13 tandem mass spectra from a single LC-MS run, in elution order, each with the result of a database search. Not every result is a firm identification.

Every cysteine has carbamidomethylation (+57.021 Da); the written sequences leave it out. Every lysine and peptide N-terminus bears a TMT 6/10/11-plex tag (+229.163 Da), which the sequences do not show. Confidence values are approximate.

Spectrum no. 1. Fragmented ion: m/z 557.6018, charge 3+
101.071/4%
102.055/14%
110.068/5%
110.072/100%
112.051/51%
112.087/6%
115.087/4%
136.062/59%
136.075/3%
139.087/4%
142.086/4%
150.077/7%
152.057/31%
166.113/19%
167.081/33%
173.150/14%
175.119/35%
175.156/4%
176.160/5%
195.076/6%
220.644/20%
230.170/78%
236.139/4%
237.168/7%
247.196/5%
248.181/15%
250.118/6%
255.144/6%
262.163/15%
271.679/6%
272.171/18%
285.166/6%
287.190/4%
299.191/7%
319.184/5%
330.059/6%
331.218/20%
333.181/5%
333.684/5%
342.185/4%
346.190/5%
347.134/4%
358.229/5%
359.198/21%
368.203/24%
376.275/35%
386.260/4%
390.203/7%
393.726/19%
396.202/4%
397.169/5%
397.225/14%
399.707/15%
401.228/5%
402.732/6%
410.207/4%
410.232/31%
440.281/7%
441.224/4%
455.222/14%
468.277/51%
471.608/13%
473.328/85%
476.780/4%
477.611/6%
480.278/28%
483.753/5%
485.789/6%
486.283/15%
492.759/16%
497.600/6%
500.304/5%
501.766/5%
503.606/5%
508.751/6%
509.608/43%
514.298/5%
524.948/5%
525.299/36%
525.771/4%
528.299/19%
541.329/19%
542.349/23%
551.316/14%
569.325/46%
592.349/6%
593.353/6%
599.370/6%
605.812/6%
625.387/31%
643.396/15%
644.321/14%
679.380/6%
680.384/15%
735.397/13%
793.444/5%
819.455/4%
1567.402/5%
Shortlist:
1. THTPS[Phospho]PTS[Phospho]PK, 99%
Annotated peaks: immonium H (110.07); y2 (473.33); tag ion (230.17); b2 (468.28); b3 (569.33); y1 (376.28); b5-H3PO4^2 (368.20); y3-H3PO4 (542.35); b1 (331.22); a3 (541.33); y4-H3PO4 (643.40); b3-H2O (551.32); b5-H3PO4 (735.40); y2^2 (237.17); a2 (440.28); y3-H3PO4^2 (271.68); b3^2 (285.17); precursor-H3PO4^3 (524.95)

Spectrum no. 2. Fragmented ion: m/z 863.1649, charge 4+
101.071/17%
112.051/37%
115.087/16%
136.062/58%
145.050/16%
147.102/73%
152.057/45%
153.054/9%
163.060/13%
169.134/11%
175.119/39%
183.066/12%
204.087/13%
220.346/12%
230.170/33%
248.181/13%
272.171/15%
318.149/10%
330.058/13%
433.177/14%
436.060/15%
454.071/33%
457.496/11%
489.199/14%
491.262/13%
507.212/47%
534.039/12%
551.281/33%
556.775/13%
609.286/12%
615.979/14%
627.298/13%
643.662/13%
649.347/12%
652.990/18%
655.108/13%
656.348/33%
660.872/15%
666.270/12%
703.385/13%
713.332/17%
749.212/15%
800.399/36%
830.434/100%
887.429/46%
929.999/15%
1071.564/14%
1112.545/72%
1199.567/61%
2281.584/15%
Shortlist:
1. SRS[Phospho]PSQQRLS[Phospho]PQGQQPVSPQSGSPQQQR, 25%
2. S[Phospho]RSPSQQRLS[Phospho]PQGQQPVSPQSGSPQQQR, 15%
3. SRSPS[Phospho]QQRLS[Phospho]PQGQQPVSPQSGSPQQQR, 5%
4. S[Phospho]RS[Phospho]PSQQRLSPQGQQPVSPQSGSPQQQR, 5%
Annotated peaks for the first candidate: y10 (1112.55); y11 (1199.57); y8 (887.43); y1 (175.12); y7 (800.40); tag ion (230.17); y5 (656.35); immonium Q (101.07); y10^2 (556.78)

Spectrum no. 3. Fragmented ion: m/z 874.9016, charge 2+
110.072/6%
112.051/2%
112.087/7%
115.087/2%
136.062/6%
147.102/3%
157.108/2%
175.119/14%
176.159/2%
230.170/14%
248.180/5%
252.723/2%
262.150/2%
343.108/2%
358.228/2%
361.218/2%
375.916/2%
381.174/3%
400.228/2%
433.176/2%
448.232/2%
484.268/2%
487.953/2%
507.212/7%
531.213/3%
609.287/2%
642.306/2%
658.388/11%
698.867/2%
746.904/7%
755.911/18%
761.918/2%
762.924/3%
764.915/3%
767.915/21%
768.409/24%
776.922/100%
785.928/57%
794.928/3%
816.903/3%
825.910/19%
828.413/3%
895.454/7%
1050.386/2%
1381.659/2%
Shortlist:
1. QGS[Phospho]GRES[Phospho]PSLVSR, 90%
Annotated peaks: precursor-H3PO4^2 (825.91); y1 (175.12); tag ion (230.17); y6 (658.39); immonium R-NH3 (112.09); y3 (361.22); y2 (262.15); b3-H3PO4 (484.27); y1-H2O (157.11); b1 (358.23)

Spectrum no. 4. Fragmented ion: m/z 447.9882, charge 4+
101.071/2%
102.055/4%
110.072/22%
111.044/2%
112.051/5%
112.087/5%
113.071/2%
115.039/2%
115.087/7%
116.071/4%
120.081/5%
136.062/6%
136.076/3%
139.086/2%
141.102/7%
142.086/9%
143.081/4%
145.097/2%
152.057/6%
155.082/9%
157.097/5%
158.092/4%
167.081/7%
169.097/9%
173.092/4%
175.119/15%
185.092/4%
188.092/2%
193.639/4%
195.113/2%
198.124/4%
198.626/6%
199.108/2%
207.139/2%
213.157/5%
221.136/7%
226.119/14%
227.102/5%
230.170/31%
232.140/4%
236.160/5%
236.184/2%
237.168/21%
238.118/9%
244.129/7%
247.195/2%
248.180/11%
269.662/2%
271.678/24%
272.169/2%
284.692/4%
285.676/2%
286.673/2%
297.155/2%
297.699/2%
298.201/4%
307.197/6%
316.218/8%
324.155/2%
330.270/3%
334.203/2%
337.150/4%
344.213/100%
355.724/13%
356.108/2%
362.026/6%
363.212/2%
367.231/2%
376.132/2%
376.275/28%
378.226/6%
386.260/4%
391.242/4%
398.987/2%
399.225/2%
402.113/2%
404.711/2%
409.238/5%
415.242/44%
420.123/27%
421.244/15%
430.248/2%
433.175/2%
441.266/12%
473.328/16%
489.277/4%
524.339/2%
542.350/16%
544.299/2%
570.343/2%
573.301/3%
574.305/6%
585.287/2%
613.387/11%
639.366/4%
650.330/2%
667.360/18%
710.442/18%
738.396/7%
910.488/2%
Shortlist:
1. NPPEAATAPAS[Phospho]PK, 99%
Annotated peaks: b1 (344.21); tag ion (230.17); y1 (376.28); y3-H3PO4^2 (271.68); y2^2 (237.17); b4 (667.36); y5-H3PO4 (710.44); y2 (473.33); y3-H3PO4 (542.35); int. AAT-H2O (226.12); y5-H3PO4^2 (355.72); b2 (441.27); y4-H3PO4 (613.39); int. AT-H2O (155.08); int. AP (169.10); a1 (316.22); b5 (738.40); int. AP-CO (141.10); int. AAT (244.13); int. AA-CO (115.09); y4-H3PO4^2 (307.20); int. PE (227.10); immonium E (102.06); y6-H3PO4^2 (391.24); int. AA (143.08); int. AT (173.09); a4 (639.37); y5^2 (404.71); int. PPE (324.16); int. PP (195.11); int. PE-CO (199.11); b7 (910.49); b4-NH3 (650.33); int. AT-CO (145.10)

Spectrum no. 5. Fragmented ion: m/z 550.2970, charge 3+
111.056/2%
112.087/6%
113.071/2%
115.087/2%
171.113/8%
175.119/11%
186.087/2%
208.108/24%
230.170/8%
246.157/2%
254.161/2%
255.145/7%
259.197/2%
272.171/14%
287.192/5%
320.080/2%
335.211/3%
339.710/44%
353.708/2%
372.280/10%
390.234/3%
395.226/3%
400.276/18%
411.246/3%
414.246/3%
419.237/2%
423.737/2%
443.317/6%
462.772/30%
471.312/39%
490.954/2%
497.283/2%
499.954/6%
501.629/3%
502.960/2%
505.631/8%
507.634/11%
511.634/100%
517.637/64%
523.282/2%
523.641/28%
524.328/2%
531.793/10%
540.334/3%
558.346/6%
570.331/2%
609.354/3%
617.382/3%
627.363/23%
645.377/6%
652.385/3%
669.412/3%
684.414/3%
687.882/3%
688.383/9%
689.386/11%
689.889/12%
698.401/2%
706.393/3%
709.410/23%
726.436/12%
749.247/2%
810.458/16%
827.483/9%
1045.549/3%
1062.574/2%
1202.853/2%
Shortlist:
1. GLASS[Phospho]PTGGALRPR, 99%
Annotated peaks: precursor-H3PO4^3 (517.64); b3 (471.31); y9^2 (462.77); y7-NH3 (709.41); b5-H3PO4 (627.36); b2 (400.28); y8-NH3 (810.46); y2 (272.17); y7 (726.44); y1 (175.12); a2 (372.28); y8 (827.48); tag ion (230.17); y2-NH3 (255.15); b4 (558.35); immonium R-NH3 (112.09); a3 (443.32); b1 (287.19); b4-H2O (540.33); y6 (669.41); y6-NH3 (652.39); y8^2 (414.25); y6^2 (335.21); y3-NH3 (411.25); y2-H2O (254.16); y10-H3PO4^2 (497.28); y4-NH3 (524.33); int. GGA (186.09); a1 (259.20)

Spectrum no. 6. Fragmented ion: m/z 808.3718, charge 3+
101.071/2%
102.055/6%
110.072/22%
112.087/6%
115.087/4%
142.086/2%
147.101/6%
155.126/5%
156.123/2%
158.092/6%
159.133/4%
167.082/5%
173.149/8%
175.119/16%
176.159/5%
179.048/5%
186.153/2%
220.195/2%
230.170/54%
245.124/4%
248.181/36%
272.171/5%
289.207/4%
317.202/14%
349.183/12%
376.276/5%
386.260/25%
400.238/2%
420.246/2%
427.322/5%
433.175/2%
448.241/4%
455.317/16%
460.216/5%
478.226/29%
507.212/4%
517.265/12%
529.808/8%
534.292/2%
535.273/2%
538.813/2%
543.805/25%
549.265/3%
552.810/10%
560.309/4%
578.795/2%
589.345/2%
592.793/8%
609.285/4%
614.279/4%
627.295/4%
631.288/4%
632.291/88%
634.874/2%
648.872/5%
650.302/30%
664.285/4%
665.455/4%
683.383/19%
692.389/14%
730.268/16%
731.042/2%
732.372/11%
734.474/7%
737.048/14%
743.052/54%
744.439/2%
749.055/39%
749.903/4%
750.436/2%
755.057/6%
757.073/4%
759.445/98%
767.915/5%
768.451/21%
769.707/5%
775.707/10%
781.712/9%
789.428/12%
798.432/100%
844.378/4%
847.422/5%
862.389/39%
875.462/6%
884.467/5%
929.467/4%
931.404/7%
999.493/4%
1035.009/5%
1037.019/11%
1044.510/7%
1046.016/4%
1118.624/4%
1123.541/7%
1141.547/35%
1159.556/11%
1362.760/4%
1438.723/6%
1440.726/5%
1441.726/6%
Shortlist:
1. SMS[Phospho]DPKPLS[Phospho]PTADESSR, 99%
Annotated peaks: y13-H3PO4^2 (798.43); b4-H3PO4 (632.29); tag ion (230.17); y8 (862.39); y11-H3PO4 (1141.55); y4 (478.23); b6-H3PO4^2 (543.81); y1 (175.12); b4 (730.27); b1 (317.20); b3-H3PO4 (517.27); y3 (349.18); b9-H3PO4^2 (732.37); precursor-H3PO4^3 (775.71); b6^2 (592.79); y9-H3PO4 (931.40); immonium R-NH3 (112.09); immonium E (102.06); y1-NH3 (158.09); y13^2 (847.42); y4-H2O (460.22); b8-H3PO4^2 (648.87); b2 (448.24); y2-NH3 (245.12); y8-H2O (844.38); a1 (289.21); y6 (664.29); int. PKPL (665.46); y12-H3PO4^2 (749.90); a2 (420.25)

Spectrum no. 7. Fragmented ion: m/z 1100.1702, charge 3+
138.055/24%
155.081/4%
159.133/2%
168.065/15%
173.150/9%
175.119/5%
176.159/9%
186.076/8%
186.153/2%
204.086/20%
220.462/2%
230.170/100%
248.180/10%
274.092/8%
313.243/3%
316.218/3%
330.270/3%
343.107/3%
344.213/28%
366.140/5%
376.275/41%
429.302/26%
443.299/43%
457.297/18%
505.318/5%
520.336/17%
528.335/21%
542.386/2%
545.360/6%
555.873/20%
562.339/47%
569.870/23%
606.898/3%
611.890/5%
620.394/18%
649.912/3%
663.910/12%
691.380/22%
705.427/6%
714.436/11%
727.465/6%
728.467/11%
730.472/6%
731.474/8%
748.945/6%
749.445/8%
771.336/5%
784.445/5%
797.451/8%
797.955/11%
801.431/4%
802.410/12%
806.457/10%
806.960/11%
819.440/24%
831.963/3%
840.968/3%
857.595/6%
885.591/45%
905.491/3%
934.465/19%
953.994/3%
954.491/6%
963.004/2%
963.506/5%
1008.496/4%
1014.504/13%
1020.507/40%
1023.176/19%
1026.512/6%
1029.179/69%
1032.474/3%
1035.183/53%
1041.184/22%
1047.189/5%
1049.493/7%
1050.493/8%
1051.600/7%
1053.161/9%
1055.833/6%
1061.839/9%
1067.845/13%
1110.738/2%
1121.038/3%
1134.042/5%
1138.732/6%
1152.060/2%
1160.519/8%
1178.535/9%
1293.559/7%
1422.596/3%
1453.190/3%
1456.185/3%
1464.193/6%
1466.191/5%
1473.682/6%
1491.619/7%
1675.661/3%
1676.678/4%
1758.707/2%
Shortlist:
1. NLAKPGVTSTS[Phospho]DS[Phospho]EDEDDQEGEK, 50%
2. NLAKPGVTST[Phospho]SDS[Phospho]EDEDDQEGEK, 40%
3. NLAKPGVTS[Phospho]TSDS[Phospho]EDEDDQEGEK, 5%
Annotated peaks for the first candidate: tag ion (230.17); y3 (562.34); b4 (885.59); b4^2 (443.30); y1 (376.28); b1 (344.21); a2 (429.30); y5 (819.44); b7^2 (569.87); y4 (691.38); b3 (528.34); y6 (934.47); b2 (457.30); b8^2 (620.39); b6^2 (520.34); b9^2 (663.91); y5-NH3 (802.41); b12-H3PO4^2 13C (806.96); b10^2 (714.44); b12-H3PO4^2 (806.46); y8 (1178.54); b11-H3PO4^2 13C (749.45); y8-H2O (1160.52); y7 13C (1050.49); y7 (1049.49); y11-H3PO4 (1491.62); y9 (1293.56); b11-H3PO4^2 (748.95); a4 (857.60); b7 (1138.73); b10-H2O^2 (705.43); y2 (505.32); y5-H2O (801.43); int. PG (155.08); a1 (316.22); y7-NH3 (1032.47); y10 (1422.60); a7 (1110.74); int. LAK (542.39)

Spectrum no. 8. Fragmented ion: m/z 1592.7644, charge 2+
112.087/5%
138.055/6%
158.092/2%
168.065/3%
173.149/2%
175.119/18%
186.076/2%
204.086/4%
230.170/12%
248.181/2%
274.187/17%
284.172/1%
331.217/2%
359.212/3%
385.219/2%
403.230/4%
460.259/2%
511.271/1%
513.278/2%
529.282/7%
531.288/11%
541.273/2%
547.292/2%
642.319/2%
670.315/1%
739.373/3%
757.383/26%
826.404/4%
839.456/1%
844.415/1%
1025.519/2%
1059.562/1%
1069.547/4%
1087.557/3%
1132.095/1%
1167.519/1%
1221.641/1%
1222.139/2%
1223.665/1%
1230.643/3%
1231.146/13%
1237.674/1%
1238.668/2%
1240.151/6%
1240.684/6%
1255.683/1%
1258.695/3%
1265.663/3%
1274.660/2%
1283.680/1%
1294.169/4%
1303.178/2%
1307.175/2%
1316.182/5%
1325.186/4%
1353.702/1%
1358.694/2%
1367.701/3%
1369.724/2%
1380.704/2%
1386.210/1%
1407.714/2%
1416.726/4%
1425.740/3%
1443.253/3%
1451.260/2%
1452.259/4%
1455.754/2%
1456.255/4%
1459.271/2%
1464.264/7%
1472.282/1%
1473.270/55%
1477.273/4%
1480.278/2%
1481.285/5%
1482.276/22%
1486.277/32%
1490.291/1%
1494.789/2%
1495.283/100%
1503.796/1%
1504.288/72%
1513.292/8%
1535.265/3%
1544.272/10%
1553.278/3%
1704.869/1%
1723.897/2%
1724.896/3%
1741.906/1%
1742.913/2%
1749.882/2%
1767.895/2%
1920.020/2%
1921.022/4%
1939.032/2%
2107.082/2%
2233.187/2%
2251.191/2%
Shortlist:
1. ETS[Phospho]PTRGEPVPAWEGKS[Phospho]PEQEVR, 70%
2. ETSPT[Phospho]RGEPVPAWEGKS[Phospho]PEQEVR, 30%
Annotated peaks for the first candidate: y6 (757.38); y1 (175.12); y2 (274.19); tag ion (230.17); y4 (531.29); b3-H3PO4 (529.28); y9-H3PO4 (1240.68); immonium R-NH3 (112.09); y3 (403.23); y7-H3PO4 (826.40); b8-H3PO4 (1069.55); b1 (359.21); y13-H3PO4 13C (1724.90); y20-H3PO4^2 (1230.64); b10-H3PO4 (1265.66); y6-H2O (739.37); y4-H2O (513.28); y13-H3PO4 (1723.90); y1-NH3 (158.09); int. PTRGE (541.27); y5-H2O (642.32); y3-H2O (385.22); b2 (460.26); y15-H3PO4 (1920.02); y10-H3PO4 (1369.72); a1 (331.22); b8 (1167.52)

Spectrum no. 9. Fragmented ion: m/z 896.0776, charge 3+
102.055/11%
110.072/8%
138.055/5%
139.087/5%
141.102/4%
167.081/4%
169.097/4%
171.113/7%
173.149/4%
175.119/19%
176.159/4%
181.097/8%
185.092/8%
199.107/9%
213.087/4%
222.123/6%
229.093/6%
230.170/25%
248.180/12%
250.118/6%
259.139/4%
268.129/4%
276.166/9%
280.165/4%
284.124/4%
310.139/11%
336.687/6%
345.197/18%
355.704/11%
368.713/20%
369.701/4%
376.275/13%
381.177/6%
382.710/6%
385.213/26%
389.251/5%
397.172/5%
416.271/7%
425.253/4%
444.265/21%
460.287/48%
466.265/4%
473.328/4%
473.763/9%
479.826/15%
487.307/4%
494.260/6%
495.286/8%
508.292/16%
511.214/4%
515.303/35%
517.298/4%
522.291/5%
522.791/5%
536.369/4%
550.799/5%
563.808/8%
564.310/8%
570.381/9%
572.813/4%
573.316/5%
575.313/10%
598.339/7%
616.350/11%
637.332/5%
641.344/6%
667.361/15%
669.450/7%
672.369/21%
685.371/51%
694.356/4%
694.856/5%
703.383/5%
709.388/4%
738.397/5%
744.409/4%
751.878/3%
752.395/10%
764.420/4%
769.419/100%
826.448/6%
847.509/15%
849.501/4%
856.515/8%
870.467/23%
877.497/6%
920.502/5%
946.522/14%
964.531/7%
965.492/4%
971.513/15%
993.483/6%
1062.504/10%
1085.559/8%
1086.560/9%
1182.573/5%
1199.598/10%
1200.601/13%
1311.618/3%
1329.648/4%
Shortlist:
1. DVATS[Phospho]PIS[Phospho]PTENNTTPPDALTR, 95%
Annotated peaks: y7 (769.42); b5-H3PO4 (685.37); y4 (460.29); b3 (515.30); y7^2 (385.21); tag ion (230.17); y8 (870.47); y6 (672.37); b2 (444.27); y1 (175.12); b1 (345.20); y9 (971.51); y11 13C (1200.60); immonium E (102.06); int. PPD (310.14); b4 (616.35); b8-H3PO4 (1062.50); y5 (575.31); y11 (1199.60); y7-NH3 (752.40); int. PT (199.11); y2 (276.17); y10 13C (1086.56); y10 (1085.56); int. PT-H2O (181.10); int. PD-CO (185.09); a2 (416.27); b4-H2O (598.34); int. VA (171.11); b7 (993.48); y6^2 (336.69); int. PPDA (381.18); int. NN (229.09); int. PPDAL (494.26); y11-NH3 (1182.57); y3 (389.25); a3 (487.31); int. PD (213.09); y2-NH3 (259.14); a7 (965.49); int. PDA (284.12); y12-NH3 (1311.62)

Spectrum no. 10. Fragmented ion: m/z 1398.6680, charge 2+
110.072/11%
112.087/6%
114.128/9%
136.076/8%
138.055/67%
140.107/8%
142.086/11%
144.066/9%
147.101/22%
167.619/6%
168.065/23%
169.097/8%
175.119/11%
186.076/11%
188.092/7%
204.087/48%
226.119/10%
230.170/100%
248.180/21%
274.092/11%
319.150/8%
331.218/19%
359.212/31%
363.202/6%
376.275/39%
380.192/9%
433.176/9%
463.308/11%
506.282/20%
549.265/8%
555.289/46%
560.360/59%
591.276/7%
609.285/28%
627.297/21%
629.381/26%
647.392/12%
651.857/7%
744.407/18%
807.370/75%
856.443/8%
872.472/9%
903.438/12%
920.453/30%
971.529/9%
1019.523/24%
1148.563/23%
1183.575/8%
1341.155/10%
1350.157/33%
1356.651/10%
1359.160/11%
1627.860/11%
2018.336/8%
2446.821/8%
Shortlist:
1. EFGEDLVEQNSSYVQDS[Phospho]PSK, 98%
Annotated peaks: tag ion (230.17); b5 (807.37); y3 (560.36); y1 (376.28); b1 (359.21); b6 (920.45); y4-H3PO4 (629.38); b7 (1019.52); b8 (1148.56); b2 (506.28); a1 (331.22); y5-H3PO4 (744.41); y2 (463.31); y6-H3PO4 (872.47); y7-H3PO4 (971.53); immonium Y (136.08)

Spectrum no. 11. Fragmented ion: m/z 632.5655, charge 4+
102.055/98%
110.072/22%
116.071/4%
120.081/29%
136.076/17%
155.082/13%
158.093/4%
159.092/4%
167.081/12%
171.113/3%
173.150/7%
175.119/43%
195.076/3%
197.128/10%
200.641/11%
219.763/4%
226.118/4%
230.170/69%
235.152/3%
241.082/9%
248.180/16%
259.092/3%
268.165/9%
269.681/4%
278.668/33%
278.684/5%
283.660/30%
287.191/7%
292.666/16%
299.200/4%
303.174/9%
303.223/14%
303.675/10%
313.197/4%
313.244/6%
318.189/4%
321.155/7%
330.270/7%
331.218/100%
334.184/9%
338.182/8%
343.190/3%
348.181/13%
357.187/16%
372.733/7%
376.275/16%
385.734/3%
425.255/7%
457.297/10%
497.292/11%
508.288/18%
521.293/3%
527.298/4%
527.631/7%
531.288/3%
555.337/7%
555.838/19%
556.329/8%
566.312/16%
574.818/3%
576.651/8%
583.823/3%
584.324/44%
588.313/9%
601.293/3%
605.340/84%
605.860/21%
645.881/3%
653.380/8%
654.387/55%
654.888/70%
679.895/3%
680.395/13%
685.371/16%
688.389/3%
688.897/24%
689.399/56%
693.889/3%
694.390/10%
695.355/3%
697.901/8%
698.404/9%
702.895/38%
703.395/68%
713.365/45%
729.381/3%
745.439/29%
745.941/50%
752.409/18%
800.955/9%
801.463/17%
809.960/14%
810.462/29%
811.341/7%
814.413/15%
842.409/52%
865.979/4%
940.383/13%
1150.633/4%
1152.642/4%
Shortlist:
1. TPS[Phospho]SEEIS[Phospho]PTKFPGLYR, 55%
2. TPSS[Phospho]EEIS[Phospho]PTKFPGLYR, 40%
Annotated peaks for the first candidate: b1 (331.22); immonium E (102.06); y5 (605.34); y9^2 13C (654.89); tag ion (230.17); y9^2 (654.39); b6-H3PO4 (842.41); y11-H3PO4^2 13C (745.94); b5-H3PO4 (713.37); b4-H3PO4 (584.32); y1 (175.12); immonium F (120.08); y11-H3PO4^2 (745.44); y10-H3PO4^2 (688.90); y8^2 (605.86); y4 (508.29); y6 (752.41); immonium Y (136.08); a1 (303.22); y12-H3PO4^2 (809.96); b6 (940.38); b3-H3PO4 (497.29); y5^2 (303.17); int. PGL (268.17); y5-NH3 (588.31); y2 (338.18); b5 (811.34); y7^2 (555.34); y2-NH3 (321.16); y1-NH3 (158.09)

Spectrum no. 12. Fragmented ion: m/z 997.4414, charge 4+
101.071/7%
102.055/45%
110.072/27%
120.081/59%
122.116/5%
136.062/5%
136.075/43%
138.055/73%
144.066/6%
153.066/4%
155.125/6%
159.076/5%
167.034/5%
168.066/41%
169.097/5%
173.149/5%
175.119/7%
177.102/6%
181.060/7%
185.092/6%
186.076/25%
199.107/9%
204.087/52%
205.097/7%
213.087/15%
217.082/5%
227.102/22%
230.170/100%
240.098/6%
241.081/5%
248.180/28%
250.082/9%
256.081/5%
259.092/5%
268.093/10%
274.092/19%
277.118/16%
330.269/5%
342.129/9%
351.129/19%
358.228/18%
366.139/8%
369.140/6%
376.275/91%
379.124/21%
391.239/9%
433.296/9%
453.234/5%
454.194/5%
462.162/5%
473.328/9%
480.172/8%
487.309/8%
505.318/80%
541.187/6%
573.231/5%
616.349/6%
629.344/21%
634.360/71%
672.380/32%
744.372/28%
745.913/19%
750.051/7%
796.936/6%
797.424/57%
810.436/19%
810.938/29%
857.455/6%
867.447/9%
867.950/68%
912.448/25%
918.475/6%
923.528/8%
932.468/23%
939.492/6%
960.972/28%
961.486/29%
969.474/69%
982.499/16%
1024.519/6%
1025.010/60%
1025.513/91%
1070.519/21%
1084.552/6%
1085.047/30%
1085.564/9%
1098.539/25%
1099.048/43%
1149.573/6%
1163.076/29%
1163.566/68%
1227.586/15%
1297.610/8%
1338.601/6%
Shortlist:
1. QGVDDIEKFEDEGAGFEES[Phospho]S[Phospho]ETGDYEEK, 95%
Annotated peaks: tag ion (230.17); y1 (376.28); b15^2 13C (1025.51); y2 (505.32); y3 (634.36); y6 (969.47); b11^2 (867.95); b15^2 (1025.01); immonium F (120.08); y4 (797.42); immonium E (102.06); b16^2 13C (1099.05); immonium Y (136.08); b8^2 (672.38); b17^2 (1163.08); b10^2 13C (810.94); b5 (744.37); b13^2 (960.97); b16^2 (1098.54); y5 (912.45); b12^2 (932.47); b4 (629.34); y7 (1070.52); b10^2 (810.44); b9^2 (745.91); b1 (358.23); int. FE (277.12); b18^2 (1227.59); y2-H2O (487.31); int. GF (205.10); immonium Q (101.07); y3-H2O (616.35); b6 (857.46); int. GF-CO (177.10); int. EE-H2O (241.08); int. TG (159.08); int. EE (259.09)

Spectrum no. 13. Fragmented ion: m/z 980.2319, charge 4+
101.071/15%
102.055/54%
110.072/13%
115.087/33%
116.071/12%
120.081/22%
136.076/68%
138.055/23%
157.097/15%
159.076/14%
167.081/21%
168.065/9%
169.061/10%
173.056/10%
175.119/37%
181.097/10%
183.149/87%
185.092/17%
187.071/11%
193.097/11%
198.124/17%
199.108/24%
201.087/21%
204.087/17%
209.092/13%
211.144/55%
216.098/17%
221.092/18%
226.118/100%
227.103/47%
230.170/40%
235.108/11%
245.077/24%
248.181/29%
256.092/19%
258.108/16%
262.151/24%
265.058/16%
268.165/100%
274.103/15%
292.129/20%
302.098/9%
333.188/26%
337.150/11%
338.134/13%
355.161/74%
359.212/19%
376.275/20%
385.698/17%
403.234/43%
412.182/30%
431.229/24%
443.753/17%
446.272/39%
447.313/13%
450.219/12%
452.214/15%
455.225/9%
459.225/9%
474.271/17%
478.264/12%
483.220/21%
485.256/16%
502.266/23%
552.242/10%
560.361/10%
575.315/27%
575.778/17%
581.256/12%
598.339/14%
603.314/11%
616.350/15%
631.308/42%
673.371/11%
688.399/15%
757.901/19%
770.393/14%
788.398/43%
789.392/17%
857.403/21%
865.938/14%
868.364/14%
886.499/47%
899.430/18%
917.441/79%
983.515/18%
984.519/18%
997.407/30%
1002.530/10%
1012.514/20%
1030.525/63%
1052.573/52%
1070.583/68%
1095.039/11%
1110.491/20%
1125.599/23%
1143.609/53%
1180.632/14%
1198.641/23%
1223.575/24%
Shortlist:
1. EGSLGDELLPLGYAEPEPQEGASAGAPS[Phospho]PTLELASR, 85%
2. EGSLGDELLPLGYAEPEPQEGAS[Phospho]AGAPSPTLELASR, 5%
Annotated peaks for the first candidate: int. GAP (226.12); int. PLG (268.17); b7 (917.44); int. EPQ (355.16); immonium Y (136.08); b8 (1030.53); immonium E (102.06); b9 (1143.61); y10-H3PO4 (1052.57); y8 (886.50); b6 (788.40); int. PLGYAE (631.31); tag ion (230.17); y4 (446.27); y1 (175.12); int. PQEG (412.18); y5 (575.32); y3 (333.19); int. PLGY (431.23); y2 (262.15); int. PLGYA (502.27); b9-H2O (1125.60); int. PQEGA (483.22); b8-H2O (1012.51); int. GYA (292.13); b1 (359.21); b7-H2O (899.43); int. GAS (216.10); y8^2 (443.75); y10^2 (575.78); b3-H2O (485.26); int. EGA (258.11); y6 (688.40); int. PEPQ (452.21); immonium Q (101.07); b4 (616.35); b4-H2O (598.34); y12-H3PO4 (1180.63); b6-H2O (770.39); int. PEPQE (581.26); y9-H3PO4^2 (478.26); b5 (673.37); int. EPQ-H2O (337.15); a8 (1002.53); int. GDE (302.10)

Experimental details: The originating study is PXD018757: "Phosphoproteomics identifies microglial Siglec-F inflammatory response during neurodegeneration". Derived from Mus musculus. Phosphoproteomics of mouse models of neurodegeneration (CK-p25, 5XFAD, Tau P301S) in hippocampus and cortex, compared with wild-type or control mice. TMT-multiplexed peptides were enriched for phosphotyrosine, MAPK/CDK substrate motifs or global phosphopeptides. Sample details: method: TMT labelled, phosphopeptide enrichment, LC-MS/MS. The enzyme used for digestion was trypsin. The technique used to fragment the peptides was HCD.